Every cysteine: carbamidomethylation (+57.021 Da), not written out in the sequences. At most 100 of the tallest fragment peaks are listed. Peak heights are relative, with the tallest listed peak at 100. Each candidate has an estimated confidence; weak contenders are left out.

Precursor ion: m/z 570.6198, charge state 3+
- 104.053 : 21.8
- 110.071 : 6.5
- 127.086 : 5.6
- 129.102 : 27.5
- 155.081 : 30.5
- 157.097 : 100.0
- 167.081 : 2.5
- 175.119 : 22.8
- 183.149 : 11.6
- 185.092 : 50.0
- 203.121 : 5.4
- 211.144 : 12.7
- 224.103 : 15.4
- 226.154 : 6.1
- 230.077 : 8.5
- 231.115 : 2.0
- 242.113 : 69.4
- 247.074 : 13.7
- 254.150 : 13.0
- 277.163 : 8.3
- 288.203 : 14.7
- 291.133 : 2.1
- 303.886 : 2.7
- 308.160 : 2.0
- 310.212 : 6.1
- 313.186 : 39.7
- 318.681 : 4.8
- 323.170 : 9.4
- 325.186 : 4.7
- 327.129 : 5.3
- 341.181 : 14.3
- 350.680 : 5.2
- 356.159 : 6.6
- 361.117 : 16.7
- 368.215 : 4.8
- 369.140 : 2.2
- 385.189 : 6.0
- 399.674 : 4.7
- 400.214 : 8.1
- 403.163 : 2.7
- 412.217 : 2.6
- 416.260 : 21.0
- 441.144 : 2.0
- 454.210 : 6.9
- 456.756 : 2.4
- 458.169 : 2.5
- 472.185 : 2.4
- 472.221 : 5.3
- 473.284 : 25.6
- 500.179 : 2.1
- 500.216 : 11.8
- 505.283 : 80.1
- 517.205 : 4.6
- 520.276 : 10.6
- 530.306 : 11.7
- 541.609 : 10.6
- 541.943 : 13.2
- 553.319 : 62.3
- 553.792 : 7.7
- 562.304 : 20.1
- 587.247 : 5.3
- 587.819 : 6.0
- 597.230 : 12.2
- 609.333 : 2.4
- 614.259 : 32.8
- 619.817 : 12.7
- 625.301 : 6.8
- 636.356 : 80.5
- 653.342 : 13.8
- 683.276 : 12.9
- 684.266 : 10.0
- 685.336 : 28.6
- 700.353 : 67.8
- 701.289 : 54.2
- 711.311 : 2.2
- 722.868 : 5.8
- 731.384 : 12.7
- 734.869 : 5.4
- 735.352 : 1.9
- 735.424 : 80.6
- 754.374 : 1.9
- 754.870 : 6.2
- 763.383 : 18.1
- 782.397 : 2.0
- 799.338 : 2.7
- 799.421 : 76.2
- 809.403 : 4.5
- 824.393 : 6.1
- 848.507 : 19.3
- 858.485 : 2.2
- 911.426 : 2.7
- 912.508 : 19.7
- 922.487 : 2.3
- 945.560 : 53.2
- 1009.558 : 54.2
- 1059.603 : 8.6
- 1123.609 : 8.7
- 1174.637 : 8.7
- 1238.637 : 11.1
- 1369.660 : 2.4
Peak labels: 175.119: y1 +R | 288.203: y2 +L | 416.260: y3 +Q | 553.319: y4 +H | 277.163: y4^2 | 700.353: y5 +M[Oxidation] | 350.680: y5^2 | 799.421: y6 +V | 400.214: y6^2 | 912.508: y7 +L | 456.756: y7^2 | 1009.558: y8 +P | 505.283: y8^2 | 1123.609: y9 +N | 562.304: y9^2 | 1238.637: y10 +D | 619.817: y10^2 | 1369.660: y11 +M | 685.336: y11^2 | 734.869: y12^2 +V | 763.383: y13^2 +G | 541.609: y14^3 +P | 185.092: b2 +SP | 242.113: b3 +G | 341.181: b4 +V | 472.221: b5 +M | 587.247: b6 +D | 701.289: b7 +N | 911.426: b9 +PL | 636.356: y5-64 | 318.681: y5-64^2 | 735.424: y6-64 | 782.397: y6-17 | 368.215: y6-64^2 | 848.507: y7-64 | 945.560: y8-64 | 473.284: y8-64^2 | 1059.603: y9-64 | 530.306: y9-64^2 | 553.792: y9-17^2 | 587.819: y10-64^2 | 653.342: y11-64^2 | 731.384: y13-64^2 | 754.374: y13-18^2 | 754.870: y13-17^2 | 167.081: b2-18 | 224.103: b3-18 | 323.170: b4-18 | 454.210: b5-18 | 683.276: b7-18 | 684.266: b7-17 | 157.097: a2 | 313.186: a4 | 127.086: PG-28 internal | 155.081: PG internal | 183.149: PL-28 internal | 203.121: VM-28 internal | 211.144: PL internal | 230.077: DN internal | 231.115: VM internal | 247.074: MD internal | 254.150: PGV internal | 310.212: PLV internal | 325.186: NPL internal | 327.129: DNP internal | 361.117: MDN internal | 385.189: PGVM internal | 403.163: GVMD internal | 458.169: MDNP internal | 500.216: PGVMD internal | 614.259: PGVMDN internal | 104.053: M immonium | 110.071: H immonium | 541.943: y14^3 iso1
Rank 1: SPGVMDNPLVM[Oxidation]HQLR (98%)
Modified residues: oxidation on M11
Chemical formula: C72H120N22O22S2
Calculated mass: 1708.8389 Da
Precursor mass error: -0.8 ppm
Intensity explained: 92%
Bond coverage: 14 of 14
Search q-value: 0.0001
Source protein: Myosin-7 (MYH7, P12883)
Protein positions: 680-694
Taxon: Homo sapiens
Stretches of unproven order: none

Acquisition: The biological source of the sample is Homo sapiens. Sample conditions: material: right atrium biopsy; clinical group: mitral valve regurgitation; fraction: 2. enzyme=trypsin. Instrument: Q Exactive; fragmentation: HCD.